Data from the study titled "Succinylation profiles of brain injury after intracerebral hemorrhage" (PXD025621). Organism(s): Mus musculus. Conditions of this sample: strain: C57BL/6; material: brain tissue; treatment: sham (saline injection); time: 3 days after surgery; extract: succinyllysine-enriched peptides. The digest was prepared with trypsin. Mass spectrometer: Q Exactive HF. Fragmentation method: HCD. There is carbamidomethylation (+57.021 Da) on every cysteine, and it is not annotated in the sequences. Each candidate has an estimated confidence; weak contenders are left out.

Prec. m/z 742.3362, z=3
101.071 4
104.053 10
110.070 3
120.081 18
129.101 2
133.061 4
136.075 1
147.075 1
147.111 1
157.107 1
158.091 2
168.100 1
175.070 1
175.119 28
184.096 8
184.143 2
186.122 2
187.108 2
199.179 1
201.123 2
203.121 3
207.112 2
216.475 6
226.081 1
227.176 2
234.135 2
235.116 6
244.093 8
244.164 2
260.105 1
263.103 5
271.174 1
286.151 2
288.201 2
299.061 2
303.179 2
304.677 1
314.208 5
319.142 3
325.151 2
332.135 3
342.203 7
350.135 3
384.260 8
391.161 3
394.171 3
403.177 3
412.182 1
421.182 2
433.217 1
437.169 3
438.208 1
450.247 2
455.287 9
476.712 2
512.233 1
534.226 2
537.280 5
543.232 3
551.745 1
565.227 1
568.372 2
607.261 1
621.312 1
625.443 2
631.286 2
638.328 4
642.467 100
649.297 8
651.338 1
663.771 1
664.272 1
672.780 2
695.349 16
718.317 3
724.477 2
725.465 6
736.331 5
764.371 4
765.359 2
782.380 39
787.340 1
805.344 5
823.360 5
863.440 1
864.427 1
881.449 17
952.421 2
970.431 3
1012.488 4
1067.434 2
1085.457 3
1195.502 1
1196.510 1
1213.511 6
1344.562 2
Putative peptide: HPDAK[+100.0160]SSFDQMVSGTSFQR (firm)
PTMs: succinylation on K5 | Formula: C94H141N27O34S | Calculated mass: 2223.9855 Da | Share of listed intensity explained: 56% | Backbone bonds with an ion: 15 of 18 | Stretches of unproven order: H1-A4
Assigned peaks: immonium Q (101.071), immonium M (104.053), immonium H (110.070), immonium F (120.081), int(SS-28) (147.075), y1-18 (157.107), y1-17 (158.091), int(SS) (175.070), y1 (175.119), int(VS) (187.108), int(DQ) (244.093), int(QM) (260.105), int(FD) (263.103), y2-17 (286.151), y2 (303.179), b5^2 (325.151), b3-18 (332.135), int(SFD) (350.135), int(FDQ) (391.161), b4-18 (403.177), b7^2 (412.182), b4 (421.182), y3-17 (433.217), int(SSFD) (437.169), y3 (450.247), b8-18^2 (476.712), int(PDAK[+100.0160]) (512.233), b9-18^2 (534.226), y4 (537.280), b9^2 (543.232), b10^2 (607.261), b5-18 (631.286), y5 (638.328), b5 (649.297), b11-18^2 (663.771), b11-17^2 (664.272), b11^2 (672.780), y6 (695.349), b6-18 (718.317), b6 (736.331), y7-18 (764.371), y7-17 (765.359), y7 (782.380), b7-18 (805.344), b7 (823.360), y8-18 (863.440), y8-17 (864.427), y8 (881.449), b8-18 (952.421), b8 (970.431), y9 (1012.488), b9 (1085.457), b10-18 (1195.502), b10-18 isotope (1196.510), b10 (1213.511), b11 (1344.562)